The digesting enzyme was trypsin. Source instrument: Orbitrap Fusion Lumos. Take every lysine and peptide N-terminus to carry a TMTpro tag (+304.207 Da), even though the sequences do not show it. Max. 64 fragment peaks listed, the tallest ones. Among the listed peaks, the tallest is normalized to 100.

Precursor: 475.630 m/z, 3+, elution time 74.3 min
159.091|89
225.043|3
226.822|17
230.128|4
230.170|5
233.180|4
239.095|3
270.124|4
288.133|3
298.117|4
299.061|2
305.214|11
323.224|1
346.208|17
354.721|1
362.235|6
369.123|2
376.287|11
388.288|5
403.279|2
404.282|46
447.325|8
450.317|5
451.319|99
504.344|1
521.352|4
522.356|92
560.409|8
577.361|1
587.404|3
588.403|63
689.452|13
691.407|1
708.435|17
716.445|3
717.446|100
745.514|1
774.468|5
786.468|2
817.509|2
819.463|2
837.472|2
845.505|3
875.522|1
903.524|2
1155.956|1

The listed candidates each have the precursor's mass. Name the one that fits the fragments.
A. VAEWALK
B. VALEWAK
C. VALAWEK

VALEWAK, candidate B.

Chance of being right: 99%
Peak assignments: 451.319 (y1), 522.356 (y2), 708.435 (y3), 354.721 (y3^2), 837.472 (y4), 404.282 (b1), 588.403 (b3), 717.446 (b4), 903.524 (b5), 504.344 (y2-18), 691.407 (y3-17), 346.208 (y3-17^2), 819.463 (y4-18), 376.287 (a1), 447.325 (a2), 560.409 (a3), 689.452 (a4), 159.091 (immonium W), 305.214 (intact tag)